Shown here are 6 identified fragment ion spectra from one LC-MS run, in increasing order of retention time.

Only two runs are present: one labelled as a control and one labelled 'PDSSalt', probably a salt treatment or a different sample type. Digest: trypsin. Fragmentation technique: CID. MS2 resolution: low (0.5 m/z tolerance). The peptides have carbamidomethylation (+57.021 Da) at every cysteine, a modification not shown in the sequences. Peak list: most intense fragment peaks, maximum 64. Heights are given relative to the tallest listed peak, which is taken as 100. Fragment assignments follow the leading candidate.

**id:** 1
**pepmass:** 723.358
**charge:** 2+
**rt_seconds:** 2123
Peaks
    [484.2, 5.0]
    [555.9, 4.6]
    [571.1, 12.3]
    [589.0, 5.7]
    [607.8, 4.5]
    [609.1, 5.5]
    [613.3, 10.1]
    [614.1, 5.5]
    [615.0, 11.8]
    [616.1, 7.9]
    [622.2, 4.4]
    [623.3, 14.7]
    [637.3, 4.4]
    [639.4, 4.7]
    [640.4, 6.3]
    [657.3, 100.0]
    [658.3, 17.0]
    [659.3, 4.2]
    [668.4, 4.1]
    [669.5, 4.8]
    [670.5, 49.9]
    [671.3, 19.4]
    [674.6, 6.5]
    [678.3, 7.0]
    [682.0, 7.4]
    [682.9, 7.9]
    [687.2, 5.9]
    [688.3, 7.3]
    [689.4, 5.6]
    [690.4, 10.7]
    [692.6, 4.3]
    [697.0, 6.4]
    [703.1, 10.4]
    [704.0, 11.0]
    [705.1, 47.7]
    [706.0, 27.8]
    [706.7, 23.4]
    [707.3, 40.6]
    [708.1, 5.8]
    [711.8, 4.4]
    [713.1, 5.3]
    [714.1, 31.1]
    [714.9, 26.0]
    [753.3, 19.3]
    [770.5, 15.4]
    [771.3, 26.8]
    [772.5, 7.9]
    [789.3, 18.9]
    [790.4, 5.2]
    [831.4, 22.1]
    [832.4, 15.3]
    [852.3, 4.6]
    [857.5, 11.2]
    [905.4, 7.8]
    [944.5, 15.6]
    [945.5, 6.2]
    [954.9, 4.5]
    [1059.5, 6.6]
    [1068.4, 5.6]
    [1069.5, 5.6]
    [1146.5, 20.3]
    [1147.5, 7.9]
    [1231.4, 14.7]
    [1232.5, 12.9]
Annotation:
| m/z | ion |
|---|---|
| 657.3 | y7+ |
| 770.5 | y8+ |
| 857.5 | y9+ |
| 944.5 | y10+ |
| 1059.5 | y11+ |
| 1146.5 | y12+ |
| 623.3 | y13++ |
| 789.3 | b8+ |
| 639.4 | y7-H2O+ |
| 640.4 | y7-NH3+ |
| 753.3 | y8-NH3+ |
| 484.2 | b5-H2O+ |
| 571.1 | b6-H2O+ |
| 771.3 | b8-H2O+ |
| 714.1 | precursor-H2O++ |
| 658.3 | y7+ isotope |
| 772.5 | b8-H2O+ isotope |
| 790.4 | b8+ isotope |
| 945.5 | y10+ isotope |
| 1147.5 | y12+ isotope |
Candidate: EAVSDSSLPEGGVAK
Match confidence: confident
Close rivals: n/a
Modifications: none
Theoretical neutral mass: 1444.7046 Da
Measured neutral mass: 1444.701 Da

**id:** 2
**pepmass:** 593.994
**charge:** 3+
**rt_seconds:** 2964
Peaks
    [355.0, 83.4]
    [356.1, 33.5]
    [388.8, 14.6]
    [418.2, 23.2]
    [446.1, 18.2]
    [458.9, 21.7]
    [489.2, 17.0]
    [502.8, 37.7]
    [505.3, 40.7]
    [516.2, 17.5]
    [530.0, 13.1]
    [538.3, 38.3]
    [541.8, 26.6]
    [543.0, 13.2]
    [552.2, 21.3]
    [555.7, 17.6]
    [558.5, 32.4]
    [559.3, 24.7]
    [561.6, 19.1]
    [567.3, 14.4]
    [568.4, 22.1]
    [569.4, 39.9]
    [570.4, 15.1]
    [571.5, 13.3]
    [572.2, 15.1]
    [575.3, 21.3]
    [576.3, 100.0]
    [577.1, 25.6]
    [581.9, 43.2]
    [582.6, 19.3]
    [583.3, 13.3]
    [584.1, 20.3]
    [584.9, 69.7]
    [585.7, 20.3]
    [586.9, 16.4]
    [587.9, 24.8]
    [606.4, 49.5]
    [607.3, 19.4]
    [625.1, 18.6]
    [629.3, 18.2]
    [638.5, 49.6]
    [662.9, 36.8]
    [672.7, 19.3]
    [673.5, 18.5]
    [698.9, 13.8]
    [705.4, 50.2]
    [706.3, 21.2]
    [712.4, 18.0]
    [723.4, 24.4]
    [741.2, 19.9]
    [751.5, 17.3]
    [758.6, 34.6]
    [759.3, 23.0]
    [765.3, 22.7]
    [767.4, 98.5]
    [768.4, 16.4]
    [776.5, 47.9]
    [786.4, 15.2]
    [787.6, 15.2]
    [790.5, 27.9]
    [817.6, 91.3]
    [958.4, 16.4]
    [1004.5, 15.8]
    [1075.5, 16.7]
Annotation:
| m/z | ion |
|---|---|
| 418.2 | y4+ |
| 505.3 | y5+ |
| 606.4 | y6+ |
| 705.4 | y7+ |
| 776.5 | y8+ |
| 388.8 | y8++ |
| 741.2 | y16++ |
| 790.5 | y17++ |
| 1004.5 | b11+ |
| 502.8 | b11++ |
| 1075.5 | b12+ |
| 538.3 | b12++ |
| 587.9 | b13++ |
| 638.5 | b14++ |
| 817.6 | b18++ |
| 723.4 | b16-H2O++ |
| 607.3 | y6+ isotope |
| 706.3 | y7+ isotope |
Candidate: LSVSTVSSSGVAVTSTAVK
Match confidence: fairly confident
Close rivals: n/a
Modifications: none
Theoretical neutral mass: 1778.9626 Da
Measured neutral mass: 1778.960 Da

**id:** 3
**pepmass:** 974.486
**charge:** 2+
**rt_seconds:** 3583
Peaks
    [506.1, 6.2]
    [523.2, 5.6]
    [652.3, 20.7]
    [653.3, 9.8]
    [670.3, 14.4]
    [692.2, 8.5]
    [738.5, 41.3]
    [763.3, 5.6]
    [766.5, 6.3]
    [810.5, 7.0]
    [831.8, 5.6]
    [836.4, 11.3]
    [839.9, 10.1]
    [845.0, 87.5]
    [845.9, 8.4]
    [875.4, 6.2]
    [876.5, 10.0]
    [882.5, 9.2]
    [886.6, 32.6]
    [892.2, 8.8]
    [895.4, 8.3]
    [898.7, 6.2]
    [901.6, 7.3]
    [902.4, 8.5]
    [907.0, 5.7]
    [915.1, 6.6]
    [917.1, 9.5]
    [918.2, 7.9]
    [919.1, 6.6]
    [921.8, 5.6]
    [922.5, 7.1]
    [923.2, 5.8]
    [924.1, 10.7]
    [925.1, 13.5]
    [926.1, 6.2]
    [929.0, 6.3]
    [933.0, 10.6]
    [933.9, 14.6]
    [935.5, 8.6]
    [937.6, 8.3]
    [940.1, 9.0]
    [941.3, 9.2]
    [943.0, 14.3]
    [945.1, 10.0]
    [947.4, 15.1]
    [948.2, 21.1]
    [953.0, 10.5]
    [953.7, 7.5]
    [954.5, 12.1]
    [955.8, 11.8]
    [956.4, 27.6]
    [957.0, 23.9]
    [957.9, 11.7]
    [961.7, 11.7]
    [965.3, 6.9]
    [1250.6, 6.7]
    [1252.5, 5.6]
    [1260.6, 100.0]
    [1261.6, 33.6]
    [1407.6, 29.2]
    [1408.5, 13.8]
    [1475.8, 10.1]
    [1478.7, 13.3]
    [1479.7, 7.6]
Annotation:
| m/z | ion |
|---|---|
| 506.1 | y6+ |
| 692.2 | y8+ |
| 763.3 | y9+ |
| 876.5 | y10+ |
| 1260.6 | y14+ |
| 1407.6 | y15+ |
| 1478.7 | y16+ |
| 845.0 | y18++ |
| 895.4 | y19++ |
| 886.6 | y19-H2O++ |
| 523.2 | b6-H2O+ |
| 670.3 | b7-H2O+ |
| 1261.6 | y14+ isotope |
| 1408.5 | y15+ isotope |
| 1479.7 | y16+ isotope |
Candidate: ASTPIAFPATDLAADSGSAGK
Match confidence: confident
Close rivals: n/a
Modifications: none
Theoretical neutral mass: 1946.9585 Da
Measured neutral mass: 1946.957 Da

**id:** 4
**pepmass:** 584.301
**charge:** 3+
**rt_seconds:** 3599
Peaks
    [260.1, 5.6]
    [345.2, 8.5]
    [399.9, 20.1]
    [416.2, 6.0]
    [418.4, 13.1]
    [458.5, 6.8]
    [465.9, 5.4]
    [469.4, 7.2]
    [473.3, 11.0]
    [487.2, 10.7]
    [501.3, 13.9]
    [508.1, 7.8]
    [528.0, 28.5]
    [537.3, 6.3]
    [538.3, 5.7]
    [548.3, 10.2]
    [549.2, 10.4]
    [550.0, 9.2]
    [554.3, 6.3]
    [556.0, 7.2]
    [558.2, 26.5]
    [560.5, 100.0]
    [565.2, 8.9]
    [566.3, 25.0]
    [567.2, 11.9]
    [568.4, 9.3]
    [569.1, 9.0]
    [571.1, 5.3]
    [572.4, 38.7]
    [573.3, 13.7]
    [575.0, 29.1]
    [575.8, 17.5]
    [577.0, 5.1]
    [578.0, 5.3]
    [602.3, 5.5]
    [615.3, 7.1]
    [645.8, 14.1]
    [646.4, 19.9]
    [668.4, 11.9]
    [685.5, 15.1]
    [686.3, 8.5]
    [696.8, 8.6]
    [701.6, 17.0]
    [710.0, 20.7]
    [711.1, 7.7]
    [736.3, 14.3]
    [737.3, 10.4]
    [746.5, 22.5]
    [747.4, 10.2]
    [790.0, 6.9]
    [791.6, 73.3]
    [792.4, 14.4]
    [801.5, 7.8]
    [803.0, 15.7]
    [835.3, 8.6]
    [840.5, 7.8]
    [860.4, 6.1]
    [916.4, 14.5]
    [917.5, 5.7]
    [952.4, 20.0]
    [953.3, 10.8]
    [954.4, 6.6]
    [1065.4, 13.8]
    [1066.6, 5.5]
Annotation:
| m/z | ion |
|---|---|
| 260.1 | y2+ |
| 416.2 | y4+ |
| 487.2 | y5+ |
| 615.3 | y6+ |
| 801.5 | y8+ |
| 916.4 | y9+ |
| 458.5 | y9++ |
| 508.1 | y10++ |
| 565.2 | y11++ |
| 790.0 | y15++ |
| 736.3 | b7+ |
| 835.3 | b8+ |
| 418.4 | b8++ |
| 1065.4 | b10+ |
| 569.1 | b11++ |
| 696.8 | b14++ |
| 746.5 | b15++ |
| 803.0 | b16++ |
| 668.4 | b13++ or y7-H2O+ |
| 917.5 | y9+ isotope |
| 1066.6 | b10+ isotope |
Candidate: TAESSFLVDDAQAGVLK
Match confidence: fairly confident
Close rivals: n/a
Modifications: none
Theoretical neutral mass: 1749.8785 Da
Measured neutral mass: 1749.881 Da

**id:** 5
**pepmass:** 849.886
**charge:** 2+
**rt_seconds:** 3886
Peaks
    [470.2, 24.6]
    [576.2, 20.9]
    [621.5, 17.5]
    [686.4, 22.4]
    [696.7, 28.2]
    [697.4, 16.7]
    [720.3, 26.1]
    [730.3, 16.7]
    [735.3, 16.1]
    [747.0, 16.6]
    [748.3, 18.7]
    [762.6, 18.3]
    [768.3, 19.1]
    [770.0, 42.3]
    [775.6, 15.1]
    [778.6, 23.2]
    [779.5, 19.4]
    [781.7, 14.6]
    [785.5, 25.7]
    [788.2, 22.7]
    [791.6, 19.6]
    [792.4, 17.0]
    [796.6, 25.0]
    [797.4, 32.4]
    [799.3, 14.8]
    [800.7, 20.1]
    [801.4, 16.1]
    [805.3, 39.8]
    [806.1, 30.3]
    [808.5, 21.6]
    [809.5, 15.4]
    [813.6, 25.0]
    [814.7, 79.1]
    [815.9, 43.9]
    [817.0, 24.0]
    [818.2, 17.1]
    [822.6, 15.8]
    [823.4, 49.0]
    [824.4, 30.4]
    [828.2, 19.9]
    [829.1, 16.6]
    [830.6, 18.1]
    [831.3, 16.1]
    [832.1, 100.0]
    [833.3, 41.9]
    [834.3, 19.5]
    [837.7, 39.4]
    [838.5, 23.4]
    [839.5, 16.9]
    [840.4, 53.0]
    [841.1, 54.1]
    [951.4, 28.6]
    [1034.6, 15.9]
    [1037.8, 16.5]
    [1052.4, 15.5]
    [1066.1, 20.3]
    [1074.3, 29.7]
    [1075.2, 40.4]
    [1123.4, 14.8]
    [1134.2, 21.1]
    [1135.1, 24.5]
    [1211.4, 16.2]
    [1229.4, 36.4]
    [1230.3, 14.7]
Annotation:
| m/z | ion |
|---|---|
| 470.2 | y5+ |
| 720.3 | y7+ |
| 951.4 | y9+ |
| 1052.4 | y10+ |
| 1123.4 | y11+ |
| 576.2 | b5+ |
| 748.3 | b7+ |
| 1229.4 | b11+ |
| 730.3 | b7-H2O+ |
| 1211.4 | b11-H2O+ |
| 841.1 | precursor-H2O++ |
| 1230.3 | b11+ isotope |
Candidate: NMCAVATCASYPIVAA
Match confidence: fairly confident
Close rivals: n/a
Modifications: only the fixed ones
Theoretical neutral mass: 1697.7575 Da
Measured neutral mass: 1697.757 Da

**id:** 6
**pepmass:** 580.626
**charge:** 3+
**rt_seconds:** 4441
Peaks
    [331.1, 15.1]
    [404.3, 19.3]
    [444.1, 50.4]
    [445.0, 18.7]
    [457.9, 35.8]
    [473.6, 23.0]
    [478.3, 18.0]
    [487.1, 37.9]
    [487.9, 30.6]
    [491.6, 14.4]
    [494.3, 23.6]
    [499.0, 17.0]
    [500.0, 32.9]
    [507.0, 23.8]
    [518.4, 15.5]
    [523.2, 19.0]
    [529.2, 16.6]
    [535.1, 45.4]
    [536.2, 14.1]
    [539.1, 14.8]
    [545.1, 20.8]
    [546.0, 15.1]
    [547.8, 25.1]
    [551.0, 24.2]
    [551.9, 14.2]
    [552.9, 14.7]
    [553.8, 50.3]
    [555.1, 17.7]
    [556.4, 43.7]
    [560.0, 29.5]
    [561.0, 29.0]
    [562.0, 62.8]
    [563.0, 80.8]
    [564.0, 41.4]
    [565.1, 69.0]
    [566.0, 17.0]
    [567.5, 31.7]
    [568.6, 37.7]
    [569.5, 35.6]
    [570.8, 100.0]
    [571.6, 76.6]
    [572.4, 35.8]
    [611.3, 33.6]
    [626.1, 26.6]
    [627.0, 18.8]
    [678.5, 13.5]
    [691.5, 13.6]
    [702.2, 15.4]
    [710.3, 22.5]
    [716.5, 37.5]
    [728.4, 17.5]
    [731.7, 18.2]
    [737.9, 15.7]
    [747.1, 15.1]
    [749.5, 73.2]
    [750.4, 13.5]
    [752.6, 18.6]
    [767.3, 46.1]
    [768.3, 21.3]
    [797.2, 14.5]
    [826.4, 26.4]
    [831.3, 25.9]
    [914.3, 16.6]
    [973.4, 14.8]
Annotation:
| m/z | ion |
|---|---|
| 611.3 | y5+ |
| 710.3 | y6+ |
| 767.3 | y7+ |
| 914.3 | y8+ |
| 457.9 | y8++ |
| 523.2 | y9++ |
| 749.5 | y14++ |
| 826.4 | b8+ |
| 973.4 | b9+ |
| 487.1 | b9++ |
| 747.1 | b14++ |
| 494.3 | b5-NH3+ |
| 556.4 | b11-H2O++ |
| 768.3 | y7+ isotope |
Candidate: EIPGNALMFGVYEATK
Match confidence: fairly confident
Close rivals: n/a
Modifications: none
Theoretical neutral mass: 1738.8600 Da
Measured neutral mass: 1738.856 Da